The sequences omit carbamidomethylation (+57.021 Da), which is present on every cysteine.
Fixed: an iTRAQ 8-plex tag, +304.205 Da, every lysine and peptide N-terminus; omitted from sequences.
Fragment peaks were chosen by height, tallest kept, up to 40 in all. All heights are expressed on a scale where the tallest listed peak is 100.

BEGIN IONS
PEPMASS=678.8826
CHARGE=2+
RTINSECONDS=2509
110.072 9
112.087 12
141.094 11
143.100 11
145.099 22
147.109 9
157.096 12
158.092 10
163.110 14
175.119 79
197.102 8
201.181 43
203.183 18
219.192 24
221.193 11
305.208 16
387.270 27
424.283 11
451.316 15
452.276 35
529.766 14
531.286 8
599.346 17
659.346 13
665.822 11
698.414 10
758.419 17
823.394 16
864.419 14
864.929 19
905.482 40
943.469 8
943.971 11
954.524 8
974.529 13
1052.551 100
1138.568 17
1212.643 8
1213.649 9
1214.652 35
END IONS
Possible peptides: {"FFVQQVER": "99%"}
Modifications: only the fixed ones
Elemental formula: C56[13C]7H97N16[15N]O16
Monoisotopic mass: 1355.7504 Da
Precursor error: +0.2 ppm
Backbone bonds with an ion: 6 of 7
Observed mass: 1355.751 Da
Ion assignments:
- 112.087: R-NH3 immonium
- 158.092: y1-NH3
- 175.119: y1
- 305.208: intact tag
- 424.283: a1
- 452.276: b1
- 531.286: y4
- 599.346: b2
- 659.346: y5
- 698.414: b3
- 758.419: y6
- 905.482: y7
- 954.524: b5

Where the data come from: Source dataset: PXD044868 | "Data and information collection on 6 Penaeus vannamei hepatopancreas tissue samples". Species of origin: Penaeus vannamei. Sample details: material: hepatopancreas; treatment: white spot syndrome virus infection; time: 12 h post infection. Protein cleavage by trypsin. What were the spectra measured on? Q Exactive HF.